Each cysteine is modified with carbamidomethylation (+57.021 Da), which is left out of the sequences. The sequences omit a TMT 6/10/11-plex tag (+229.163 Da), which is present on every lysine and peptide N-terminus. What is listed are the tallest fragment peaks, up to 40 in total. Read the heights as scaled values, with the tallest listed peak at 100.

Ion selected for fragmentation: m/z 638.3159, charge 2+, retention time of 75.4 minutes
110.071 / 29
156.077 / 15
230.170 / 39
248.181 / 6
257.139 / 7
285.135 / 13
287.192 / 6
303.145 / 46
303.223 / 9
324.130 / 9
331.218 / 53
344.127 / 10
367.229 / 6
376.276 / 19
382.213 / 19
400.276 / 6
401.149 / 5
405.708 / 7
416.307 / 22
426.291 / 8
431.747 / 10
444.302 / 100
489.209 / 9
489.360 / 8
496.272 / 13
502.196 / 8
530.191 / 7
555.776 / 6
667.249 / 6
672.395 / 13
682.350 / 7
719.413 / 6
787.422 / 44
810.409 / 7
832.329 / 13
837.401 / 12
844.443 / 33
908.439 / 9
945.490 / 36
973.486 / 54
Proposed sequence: TIPMDGEHF [0.99]
Modifications: only the fixed ones
Calculated mass: 1274.6168 Da
Precursor error: +0.3 ppm
Bonds covered: 7 of 8
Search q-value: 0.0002
From protein: Aldehyde dehydrogenase X, mitochondrial (Aldh1b1, Q9CZS1)
Location: 162-170
Neutral mass: 1274.617 Da
Specificity: one end was not made by the enzyme
Annotated peaks:
110.071 / 29 = Imm-H
156.077 / 15 = ?
230.170 / 39 = intact tag
248.181 / 6 = ?
257.139 / 7 = ?
285.135 / 13 = y2-H2O
287.192 / 6 = ?
303.145 / 46 = y2
303.223 / 9 = a1
324.130 / 9 = int GEH
331.218 / 53 = b1
344.127 / 10 = int PMD
367.229 / 6 = ?
376.276 / 19 = ?
382.213 / 19 = ?
400.276 / 6 = ?
401.149 / 5 = int PMDG
405.708 / 7 = ?
416.307 / 22 = a2
426.291 / 8 = b2-H2O
431.747 / 10 = ?
444.302 / 100 = b2
489.209 / 9 = y4
489.360 / 8 = ?
496.272 / 13 = ?
502.196 / 8 = ?
530.191 / 7 = int PMDGE
555.776 / 6 = b8++
667.249 / 6 = int PMDGEH
672.395 / 13 = b4
682.350 / 7 = ?
719.413 / 6 = ?
787.422 / 44 = b5
810.409 / 7 = ?
832.329 / 13 = y7
837.401 / 12 = ?
844.443 / 33 = b6
908.439 / 9 = ?
945.490 / 36 = a7
973.486 / 54 = b7

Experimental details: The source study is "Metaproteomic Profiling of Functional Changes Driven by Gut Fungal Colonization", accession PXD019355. This sample is of Mus musculus origin. Sample conditions: material: jejunal tissue. Protein digestion was performed with trypsin. Mass spectrometer Orbitrap Fusion Lumos, fragmentation HCD.